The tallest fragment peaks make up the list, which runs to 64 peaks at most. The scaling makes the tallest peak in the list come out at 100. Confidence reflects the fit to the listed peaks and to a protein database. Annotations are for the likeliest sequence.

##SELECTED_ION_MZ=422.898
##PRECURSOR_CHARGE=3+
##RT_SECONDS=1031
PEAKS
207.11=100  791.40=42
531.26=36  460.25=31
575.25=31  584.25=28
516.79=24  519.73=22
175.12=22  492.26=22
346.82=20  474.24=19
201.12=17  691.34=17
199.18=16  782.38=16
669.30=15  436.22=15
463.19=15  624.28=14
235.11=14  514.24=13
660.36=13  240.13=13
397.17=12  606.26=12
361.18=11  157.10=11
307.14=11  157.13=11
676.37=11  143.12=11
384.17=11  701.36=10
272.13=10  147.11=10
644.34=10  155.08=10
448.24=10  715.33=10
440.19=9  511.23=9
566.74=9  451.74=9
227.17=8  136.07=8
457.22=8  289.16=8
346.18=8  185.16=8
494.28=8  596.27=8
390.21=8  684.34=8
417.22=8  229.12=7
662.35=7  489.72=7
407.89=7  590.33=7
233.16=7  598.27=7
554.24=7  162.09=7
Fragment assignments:
207.11  a(2)
791.40  y(6)
460.25  y(7)++
516.79  y(8)++
492.26  y(3)
235.11  b(2)
307.14  y(2)
676.37  y(5)
147.11  y(1)
644.34  b(6)-H2O
451.74  y(7)-NH3++
417.22  parent-NH3+++
662.35  b(6)
590.33  y(9)++
Interpretation: SFIKDALK[Carbamidomethyl]C[Carbamidomethyl]K 90%
PTMs: carbamidomethylation on K8 and carbamidomethylation on C9 | Formula: C56H95N15O16S | Intensity explained: 33% | Bonds covered: 9 of 9 | From protein: Stanniocalcin-2 (STC2, O76061) | Order not fixed by the main ion series: none

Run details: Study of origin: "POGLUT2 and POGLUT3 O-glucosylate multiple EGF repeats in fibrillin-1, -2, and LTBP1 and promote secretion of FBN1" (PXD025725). This sample is of Homo sapiens origin. Sample conditions: strain: HEK293T; material: recombinant protein purified from conditioned medium; genotype: wild type; protein: LTBP1. Protease used: trypsin. Acquired on Q Exactive with HCD.